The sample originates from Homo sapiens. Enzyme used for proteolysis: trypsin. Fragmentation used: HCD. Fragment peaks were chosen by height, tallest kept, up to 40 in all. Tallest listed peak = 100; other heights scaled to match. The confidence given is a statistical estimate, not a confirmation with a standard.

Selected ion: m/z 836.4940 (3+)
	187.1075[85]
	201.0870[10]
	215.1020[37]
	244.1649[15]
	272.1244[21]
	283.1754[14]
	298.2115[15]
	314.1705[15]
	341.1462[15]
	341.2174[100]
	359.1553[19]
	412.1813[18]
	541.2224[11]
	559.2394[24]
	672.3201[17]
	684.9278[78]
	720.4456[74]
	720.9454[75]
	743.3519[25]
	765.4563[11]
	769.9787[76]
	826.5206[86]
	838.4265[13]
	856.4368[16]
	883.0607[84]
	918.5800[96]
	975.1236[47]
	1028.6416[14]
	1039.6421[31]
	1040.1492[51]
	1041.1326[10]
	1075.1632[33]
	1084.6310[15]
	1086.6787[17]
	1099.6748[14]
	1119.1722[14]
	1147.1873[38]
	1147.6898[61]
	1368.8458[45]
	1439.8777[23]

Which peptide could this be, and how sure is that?
DVGSAELALLVAPGKPRPGKPLPPK (confidence 99%)

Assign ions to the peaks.
187.1075 a(2)
201.0870 int(AE)
215.1020 b(2)
244.1649 y(2)
272.1244 b(3)
283.1754 int(PGK)
298.2115 int(LAL)
314.1705 int(AEL)
341.1462 b(4)-H2O
341.2174 y(3)
359.1553 b(4)
412.1813 b(5)-H2O
541.2224 b(6)-H2O
559.2394 b(6)
672.3201 b(7)
684.9278 y(13)²⁺
720.4456 y(14)²⁺
720.9454 y(14)²⁺+i
743.3519 b(8)
769.9787 y(15)²⁺
826.5206 y(16)²⁺
838.4265 b(9)-H2O
856.4368 b(9)
883.0607 y(17)²⁺
918.5800 y(18)²⁺
975.1236 y(19)²⁺
1039.6421 y(20)²⁺
1040.1492 y(20)²⁺+i
1075.1632 y(21)²⁺
1086.6787 y(10)
1147.1873 y(23)²⁺
1147.6898 y(23)²⁺+i
1368.8458 y(13)
1439.8777 y(14)

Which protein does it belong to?
Zinc finger protein 488 (ZNF488, Q96MN9), residues 68 to 92.